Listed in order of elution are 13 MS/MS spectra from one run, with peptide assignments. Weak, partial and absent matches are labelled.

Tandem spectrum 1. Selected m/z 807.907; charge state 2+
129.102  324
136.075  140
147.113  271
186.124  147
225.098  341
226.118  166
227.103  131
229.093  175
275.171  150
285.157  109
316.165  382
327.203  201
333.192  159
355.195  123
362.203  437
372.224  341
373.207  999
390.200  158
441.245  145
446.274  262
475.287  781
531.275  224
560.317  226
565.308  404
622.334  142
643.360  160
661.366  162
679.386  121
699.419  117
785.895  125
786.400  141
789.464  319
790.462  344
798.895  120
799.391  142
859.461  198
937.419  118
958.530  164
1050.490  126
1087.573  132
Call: GNIETNH(cam)NLPPSHK
Probability correct: 0.25
Alternatives: (cam)-GNIETNHNLPPSHK (0.05)
The doubt is over which residue is modified.
Fragment assignments, taking the likeliest candidate: 565.308 = y5 | 129.102 = y1-H2O | 147.113 = y1 | 661.366 = y6-NH3 | 799.391 = parent-NH3 2+ | 1050.490 = b9 | 798.895 = parent-H2O 2+ | 937.419 = b8 | 285.157 = b3

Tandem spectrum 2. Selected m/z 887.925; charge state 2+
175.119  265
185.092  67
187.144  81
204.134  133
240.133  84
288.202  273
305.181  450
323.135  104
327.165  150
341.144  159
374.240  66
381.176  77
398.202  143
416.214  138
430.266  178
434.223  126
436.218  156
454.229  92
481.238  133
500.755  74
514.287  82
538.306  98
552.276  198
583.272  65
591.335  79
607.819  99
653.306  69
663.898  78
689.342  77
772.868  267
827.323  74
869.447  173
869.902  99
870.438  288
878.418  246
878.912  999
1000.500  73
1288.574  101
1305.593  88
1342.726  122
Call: QTPAAPETEEEPYRR isolated at M+1
Probability correct: 0.85
Alternatives: none in contention
Source protein: Metaxin-1 (Mtx1, P47802)
Fragment assignments: 878.912 = parent-NH3 2+ | 772.868 = y13 2+ | 175.119 = y1 | 878.418 = parent-H2O 2+ | 327.165 = b3 | 398.202 = b4 | 1288.574 = y10-NH3 | 1305.593 = y10 | 240.133 = internal PAA | 591.335 = y4 | 381.176 = b4-NH3 | 653.306 = y10 2+

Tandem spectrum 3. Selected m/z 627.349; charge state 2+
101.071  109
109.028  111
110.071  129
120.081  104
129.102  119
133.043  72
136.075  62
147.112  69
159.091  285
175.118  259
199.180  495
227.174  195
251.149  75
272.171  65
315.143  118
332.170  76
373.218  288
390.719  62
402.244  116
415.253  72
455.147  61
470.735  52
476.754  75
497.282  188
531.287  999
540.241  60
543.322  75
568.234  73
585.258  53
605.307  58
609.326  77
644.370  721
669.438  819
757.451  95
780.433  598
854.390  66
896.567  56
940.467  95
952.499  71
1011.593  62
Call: GGQDNIPVLK(cam)R
Probability correct: 0.35
Alternatives: none in contention
Fragment assignments: 531.287 = b10-H2O 2+ | 669.438 = y5 | 175.118 = y1 | 101.071 = immonium Q | 568.234 = b6-NH3 | 1011.593 = y8 | 455.147 = b5-NH3 | 896.567 = y7 | 585.258 = b6

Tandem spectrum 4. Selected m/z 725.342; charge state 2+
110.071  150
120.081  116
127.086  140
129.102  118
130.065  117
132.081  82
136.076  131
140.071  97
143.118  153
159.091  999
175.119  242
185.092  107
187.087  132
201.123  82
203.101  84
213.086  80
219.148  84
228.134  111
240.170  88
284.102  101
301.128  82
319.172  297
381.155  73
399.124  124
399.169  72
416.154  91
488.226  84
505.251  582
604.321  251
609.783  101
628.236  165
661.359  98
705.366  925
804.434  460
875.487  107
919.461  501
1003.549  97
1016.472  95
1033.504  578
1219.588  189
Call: ETWNN(deam)VTVWGSR
Probability correct: 0.99
Alternatives: none in contention
Source protein: Neurofascin (Nfasc, Q810U3)
Fragment assignments: 159.091 = immonium W | 705.366 = y6 | 505.251 = y4 | 1033.504 = y9 | 919.461 = y8 | 804.434 = y7 | 319.172 = y3 | 604.321 = y5 | 175.119 = y1 | 1219.588 = y10 | 628.236 = b5-H2O | 1016.472 = y9-NH3 | 416.154 = internal WNN(deam) | 203.101 = a2 | 488.226 = y4-NH3 | 301.128 = internal WN | 201.123 = internal VT | 213.086 = b2-H2O | 399.169 = b3-H2O

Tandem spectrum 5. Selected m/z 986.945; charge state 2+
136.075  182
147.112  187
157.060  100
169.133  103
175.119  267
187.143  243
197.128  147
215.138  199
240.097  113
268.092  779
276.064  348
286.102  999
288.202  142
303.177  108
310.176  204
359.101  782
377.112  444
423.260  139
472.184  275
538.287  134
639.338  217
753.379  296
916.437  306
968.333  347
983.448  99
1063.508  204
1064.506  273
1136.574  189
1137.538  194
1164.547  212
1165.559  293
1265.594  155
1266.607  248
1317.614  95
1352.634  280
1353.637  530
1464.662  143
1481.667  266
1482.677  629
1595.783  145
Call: N(deam)C(cam)TIESTTFYNTDLYK isolated at M+2
Probability correct: 0.90
Alternatives: none in contention
Source protein: Synaptic vesicle glycoprotein 2B (Sv2b, Q8BG39)
Fragment assignments: 359.101 = b3-H2O | 1482.677 = y12 M+1 | 1353.637 = y11 M+1 | 377.112 = b3 | 276.064 = b2 | 916.437 = y7 | 753.379 = y6 | 1165.559 = y9 M+1 | 1352.634 = y11 | 472.184 = b4-H2O | 1064.506 = y8 M+1 | 1481.667 = y12 | 1266.607 = y10 M+1 | 187.143 = internal TI-CO | 639.338 = y5 | 1164.547 = y9 | 310.176 = y2 | 1063.508 = y8 | 215.138 = internal TI | 147.112 = y1 | 136.075 = immonium Y | 1265.594 = y10 | 197.128 = internal TI-H2O | 1464.662 = y12-NH3 | 423.260 = y3 | 538.287 = y4

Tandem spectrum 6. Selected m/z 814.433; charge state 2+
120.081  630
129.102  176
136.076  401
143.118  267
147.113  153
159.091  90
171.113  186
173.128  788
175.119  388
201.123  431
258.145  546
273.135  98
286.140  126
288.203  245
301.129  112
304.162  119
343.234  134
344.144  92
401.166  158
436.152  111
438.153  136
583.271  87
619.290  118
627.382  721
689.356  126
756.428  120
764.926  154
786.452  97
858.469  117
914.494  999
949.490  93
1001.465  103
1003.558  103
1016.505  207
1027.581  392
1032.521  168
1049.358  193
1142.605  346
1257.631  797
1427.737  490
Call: TVGIDDLTGEPLIQ(deam)R
Probability correct: 0.98
Alternatives: none in contention
Source protein: GTP:AMP phosphotransferase AK3, mitochondrial (Ak3, Q9WTP7)
Fragment assignments: 914.494 = y8 | 1257.631 = y11 | 173.128 = a2 | 627.382 = y5 | 258.145 = b3 | 1427.737 = y13 | 201.123 = b2 | 1027.581 = y9 | 175.119 = y1 | 1142.605 = y10 | 143.118 = internal GI-CO | 171.113 = internal GI | 401.166 = internal GIDD | 286.140 = internal GID | 756.428 = y6 | 304.162 = y2 | 344.144 = internal IDD | 583.271 = b6-H2O

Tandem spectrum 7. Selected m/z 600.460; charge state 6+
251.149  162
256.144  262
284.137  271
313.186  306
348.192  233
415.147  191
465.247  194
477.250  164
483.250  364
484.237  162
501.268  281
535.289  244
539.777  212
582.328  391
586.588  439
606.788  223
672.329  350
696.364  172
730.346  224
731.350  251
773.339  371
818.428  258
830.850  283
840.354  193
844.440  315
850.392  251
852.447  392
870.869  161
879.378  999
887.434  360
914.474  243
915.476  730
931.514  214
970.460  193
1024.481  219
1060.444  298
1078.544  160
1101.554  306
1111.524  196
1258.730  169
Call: SFLLSTPYPHYHLGLLPDSDMTSHSQHSTATR isolated at M+1
Probability correct: 0.90
Alternatives: none in contention
Source protein: Disks large homolog 2 (Dlg2, Q91XM9)
Fragment assignments: 879.378 = y16 2+ | 586.588 = y16 3+ | 773.339 = y14 2+ | 887.434 = y8 | 830.850 = y15 2+ | 535.289 = y5 | 348.192 = b3 | 606.788 = y11 2+ | 1024.481 = y9 | 1111.524 = y10 | 415.147 = internal PDSD | 870.869 = y16-NH3 2+

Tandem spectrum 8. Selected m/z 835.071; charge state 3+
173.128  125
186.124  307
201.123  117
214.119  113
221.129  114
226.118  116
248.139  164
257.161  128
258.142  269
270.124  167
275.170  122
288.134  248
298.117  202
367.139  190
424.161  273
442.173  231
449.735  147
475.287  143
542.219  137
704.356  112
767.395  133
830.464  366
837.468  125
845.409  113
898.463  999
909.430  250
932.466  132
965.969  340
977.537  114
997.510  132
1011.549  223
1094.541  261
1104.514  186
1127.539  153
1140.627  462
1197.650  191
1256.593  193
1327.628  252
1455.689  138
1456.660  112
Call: EWSGLLEELARN(deam)GDIDNDTVQK
Probability correct: 0.85
Alternatives: none in contention
Source protein: ATP-dependent 6-phosphofructokinase, platelet type (Pfkp, Q9WUA3)
Fragment assignments: 965.969 = y17 2+ | 258.142 = y2-NH3 | 1094.541 = y20 2+ | 909.430 = y16 2+ | 288.134 = a2 | 442.173 = b4-H2O | 298.117 = b2-H2O | 1104.514 = y10 | 475.287 = y4 | 932.466 = y8 | 257.161 = y2-H2O | 275.170 = y2 | 704.356 = y6

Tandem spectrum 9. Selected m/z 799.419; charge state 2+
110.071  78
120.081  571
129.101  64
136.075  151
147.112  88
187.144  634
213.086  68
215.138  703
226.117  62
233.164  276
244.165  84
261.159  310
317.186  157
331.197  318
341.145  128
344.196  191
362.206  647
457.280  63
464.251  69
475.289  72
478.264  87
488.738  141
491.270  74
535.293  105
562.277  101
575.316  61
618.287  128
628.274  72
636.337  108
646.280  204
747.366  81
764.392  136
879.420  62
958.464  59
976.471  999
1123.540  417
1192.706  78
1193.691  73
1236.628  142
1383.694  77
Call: TLFLFPN(deam)QTGFPSK
Probability correct: 0.98
Alternatives: none in contention
Source protein: Brevican core protein (Bcan, Q61361)
Fragment assignments: 976.471 = y9 | 215.138 = b2 | 362.206 = b3 | 187.144 = a2 | 120.081 = immonium F | 1123.540 = y10 | 331.197 = y3 | 261.159 = internal LF | 233.164 = internal LF-CO | 646.280 = internal PN(deam)QTGF | 344.196 = b3-H2O | 1236.628 = y11 | 488.738 = y9 2+ | 764.392 = y7 | 341.145 = internal PN(deam)Q | 636.337 = y6 | 535.293 = y5 | 562.277 = y10 2+ | 147.112 = y1 | 478.264 = y4 | 747.366 = y7-NH3 | 1383.694 = y12 | 475.289 = b4 | 213.086 = internal PN(deam) | 129.101 = y1-H2O | 457.280 = b4-H2O | 879.420 = y8 | 958.464 = y9-H2O

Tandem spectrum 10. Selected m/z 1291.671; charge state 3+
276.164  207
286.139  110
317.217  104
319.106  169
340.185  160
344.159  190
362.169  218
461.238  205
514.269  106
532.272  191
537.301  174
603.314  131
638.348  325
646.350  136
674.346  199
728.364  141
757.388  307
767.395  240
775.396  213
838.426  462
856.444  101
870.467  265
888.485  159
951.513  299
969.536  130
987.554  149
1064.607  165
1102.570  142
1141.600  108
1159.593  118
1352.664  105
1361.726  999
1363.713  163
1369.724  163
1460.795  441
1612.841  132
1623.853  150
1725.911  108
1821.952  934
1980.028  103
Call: LGDFGLATIVDGPLYTVC(cam)GTPTYVAPEIIAETGYGLK isolated at M+1
Probability correct: 0.99
Alternatives: none in contention
Source protein: Serine/threonine-protein kinase DCLK1 (Dclk1, Q9JLM8)
Fragment assignments: 1361.726 = y13 | 1821.952 = y17 | 838.426 = y8 | 1460.795 = y14 | 638.348 = y6 | 757.388 = b8-H2O | 951.513 = y9 | 870.467 = b9-H2O | 767.395 = y7 | 362.169 = internal PTY | 775.396 = b8 | 461.238 = internal PTYV | 674.346 = b7 | 532.272 = internal PTYVA | 344.159 = internal PTY-H2O | 537.301 = y5 | 319.106 = internal C(cam)GT | 1064.607 = y10 | 1369.724 = b14 | 340.185 = internal PEI | 888.485 = b9 | 1623.853 = y15 | 987.554 = b10 | 1102.570 = b11 | 646.350 = a7 | 603.314 = b6 | 969.536 = b10-H2O | 1159.593 = b12 | 286.139 = b3 | 1141.600 = b12-H2O | 317.217 = y3 | 1980.028 = y19

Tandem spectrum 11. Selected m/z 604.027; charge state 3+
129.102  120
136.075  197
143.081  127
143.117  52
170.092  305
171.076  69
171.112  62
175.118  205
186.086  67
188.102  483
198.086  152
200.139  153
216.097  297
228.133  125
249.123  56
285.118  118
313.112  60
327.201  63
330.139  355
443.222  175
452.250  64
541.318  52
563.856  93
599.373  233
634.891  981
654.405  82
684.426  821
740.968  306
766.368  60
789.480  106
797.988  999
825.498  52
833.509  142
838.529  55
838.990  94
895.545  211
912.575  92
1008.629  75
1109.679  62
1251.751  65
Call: (cam)-SANLVAATLGAILNRLR
Probability correct: 0.90
Alternatives: none in contention
Source protein: Hexokinase-1 (Hk1, P17710)
Fragment assignments: 797.988 = y15 2+ | 634.891 = y12 2+ | 684.426 = y13 2+ | 188.102 = a2 | 330.139 = b3 | 740.968 = y14 2+ | 216.097 = b2 | 599.373 = y11 2+ | 895.545 = y8-NH3 | 175.118 = y1 | 443.222 = b4 | 200.139 = internal NL-CO | 198.086 = b2-H2O | 833.509 = y16 2+ | 143.081 = internal AA | 228.133 = internal NL | 789.480 = y15-NH3 2+ | 563.856 = y10 2+ | 912.575 = y8 | 654.405 = y5-NH3 | 1008.629 = y9-NH3 | 186.086 = internal AN | 1251.751 = y12-NH3 | 327.201 = internal NLV | 1109.679 = y10-NH3 | 171.112 = internal VA | 313.112 = b3-NH3 | 838.529 = y7-NH3 | 143.117 = internal VA-CO | 541.318 = y4-NH3

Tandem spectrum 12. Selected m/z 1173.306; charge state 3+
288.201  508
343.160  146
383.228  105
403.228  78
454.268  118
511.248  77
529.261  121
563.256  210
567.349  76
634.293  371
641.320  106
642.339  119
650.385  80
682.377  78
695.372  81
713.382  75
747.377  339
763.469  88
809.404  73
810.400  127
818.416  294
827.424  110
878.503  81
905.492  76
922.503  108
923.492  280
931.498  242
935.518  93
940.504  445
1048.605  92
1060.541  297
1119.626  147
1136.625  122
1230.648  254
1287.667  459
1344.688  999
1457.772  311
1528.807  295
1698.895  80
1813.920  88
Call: SVINDIANLPVPTIAAIDGLALGGGLELALAC(cam)DIR isolated at M+2
Probability correct: 0.99
Alternatives: none in contention
Source protein: Methylglutaconyl-CoA hydratase, mitochondrial (Auh, Q9JLZ3)
Fragment assignments: 1344.688 = y13 | 288.201 = y2 | 1287.667 = y12 | 940.504 = b9 | 634.293 = y5 | 747.377 = y6 | 1457.772 = y14 | 1060.541 = y9 | 1528.807 = y15 | 818.416 = y7 | 1230.648 = y11 | 931.498 = y8 | 563.256 = y4 | 343.160 = internal IND | 810.400 = b8-NH3 | 1136.625 = b11 | 529.261 = b5 | 642.339 = b6 | 827.424 = b8 | 922.503 = b9-H2O | 383.228 = internal PTIA | 695.372 = b7-H2O | 403.228 = y3 | 511.248 = b5-H2O | 567.349 = internal PTIAAI | 713.382 = b7 | 809.404 = b8-H2O

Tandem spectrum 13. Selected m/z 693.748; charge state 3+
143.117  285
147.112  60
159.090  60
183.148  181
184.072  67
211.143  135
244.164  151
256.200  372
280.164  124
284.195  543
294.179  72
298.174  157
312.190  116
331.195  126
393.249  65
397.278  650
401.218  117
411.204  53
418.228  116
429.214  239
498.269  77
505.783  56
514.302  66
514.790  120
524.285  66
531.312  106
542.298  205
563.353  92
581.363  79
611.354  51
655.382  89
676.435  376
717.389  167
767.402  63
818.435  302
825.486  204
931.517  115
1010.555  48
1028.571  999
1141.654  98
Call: (cam)-IILPSLMLLPLTWLSSPK
Probability correct: 0.75
Alternatives: none in contention
Fragment assignments: 1028.571 = y9 | 397.278 = b3 | 284.195 = b2 | 676.435 = b6-H2O | 256.200 = a2 | 818.435 = y7 | 143.117 = a1 | 429.214 = internal PSLM | 542.298 = internal PSLML | 825.486 = b7 | 183.148 = internal LP-CO | 717.389 = y6 | 298.174 = internal LPS | 244.164 = y2 | 211.143 = internal LP | 331.195 = y3 | 280.164 = internal LPS-H2O | 514.790 = y9 2+ | 401.218 = internal LTW | 418.228 = y4 | 312.190 = internal PLT | 931.517 = y8 | 531.312 = y5 | 1141.654 = y10 | 563.353 = b5-H2O | 655.382 = internal PSLMLL | 581.363 = b5 | 498.269 = internal PLTW | 294.179 = internal PLT-H2O | 514.302 = internal LTWL | 147.112 = y1 | 159.090 = immonium W | 505.783 = y9-H2O 2+ | 611.354 = internal PLTWL | 1010.555 = y9-H2O

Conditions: Species of origin: Mus musculus. The sample: genotype: wild type. The sample was digested using trypsin. The fragmentation method was HCD, and the measurements were made on Q Exactive Plus.